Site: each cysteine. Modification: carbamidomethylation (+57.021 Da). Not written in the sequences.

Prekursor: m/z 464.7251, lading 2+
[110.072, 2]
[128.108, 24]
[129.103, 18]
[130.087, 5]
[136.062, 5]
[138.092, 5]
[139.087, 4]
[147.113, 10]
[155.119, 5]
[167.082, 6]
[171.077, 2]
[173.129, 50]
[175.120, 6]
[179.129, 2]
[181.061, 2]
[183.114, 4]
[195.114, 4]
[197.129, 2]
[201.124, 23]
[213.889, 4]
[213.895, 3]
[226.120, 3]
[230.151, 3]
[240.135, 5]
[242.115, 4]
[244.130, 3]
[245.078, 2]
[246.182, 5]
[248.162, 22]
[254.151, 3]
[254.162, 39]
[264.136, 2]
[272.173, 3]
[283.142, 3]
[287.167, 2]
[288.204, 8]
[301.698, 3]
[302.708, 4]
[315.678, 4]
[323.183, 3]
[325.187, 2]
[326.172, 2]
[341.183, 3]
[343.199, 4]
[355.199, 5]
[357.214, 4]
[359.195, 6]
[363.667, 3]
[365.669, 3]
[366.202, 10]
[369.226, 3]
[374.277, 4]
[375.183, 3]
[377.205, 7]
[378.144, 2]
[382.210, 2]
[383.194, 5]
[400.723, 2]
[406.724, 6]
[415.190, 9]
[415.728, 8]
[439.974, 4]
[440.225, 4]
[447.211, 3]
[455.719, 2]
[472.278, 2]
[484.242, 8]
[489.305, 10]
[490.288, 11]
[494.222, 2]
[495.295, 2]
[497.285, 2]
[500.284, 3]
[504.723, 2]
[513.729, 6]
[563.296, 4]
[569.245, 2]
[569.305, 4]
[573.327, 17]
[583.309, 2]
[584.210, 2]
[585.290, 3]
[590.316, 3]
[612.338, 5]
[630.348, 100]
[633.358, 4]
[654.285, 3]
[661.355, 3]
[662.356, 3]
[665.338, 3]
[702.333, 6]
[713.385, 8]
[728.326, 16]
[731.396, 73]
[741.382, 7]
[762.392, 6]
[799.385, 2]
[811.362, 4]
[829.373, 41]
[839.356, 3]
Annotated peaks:
129.10 → y1-18
130.09 → y1-17
147.11 → y1
173.13 → a2
183.11 → b2-18
201.12 → b2
230.15 → a3
240.14 → b3-18
248.16 → y2
287.17 → y5-98^2
315.68 → y6-98^2
341.18 → b4-98
359.20 → y3-18
366.20 → y7-98^2
377.21 → y3
415.19 → y7^2
455.72 → precursor-18^2
472.28 → y4-18
490.29 → y4
573.33 → y5-98
583.31 → b6-98
630.35 → y6-98
728.33 → y6
731.40 → y7-98
811.36 → y7-18
829.37 → y7
Rank 1: VTGT[Phospho]LETK (prob. 99%)
Molecular formula: C36H66N9O17P
Calculated mass: 927.4314 Da
Error: +4.5 ppm
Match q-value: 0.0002
From protein: Non-selective voltage-gated ion channel VDAC2 (VDAC2, P45880)
Position in protein: 65-72
Protein's organism: Homo sapiens
Order not fixed by the main ion series: G3-T4

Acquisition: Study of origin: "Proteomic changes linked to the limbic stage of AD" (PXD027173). The sample was prepared from Homo sapiens. Sample details: material: brain tissue, perirhinal cortex; clinical group: Alzheimer's disease (Braak stage III-IV); extract: Fe(III)-IMAC phosphopeptide enrichment. Enzyme: trypsin. The fragmentation method was HCD, and the measurements were made on Q Exactive HF.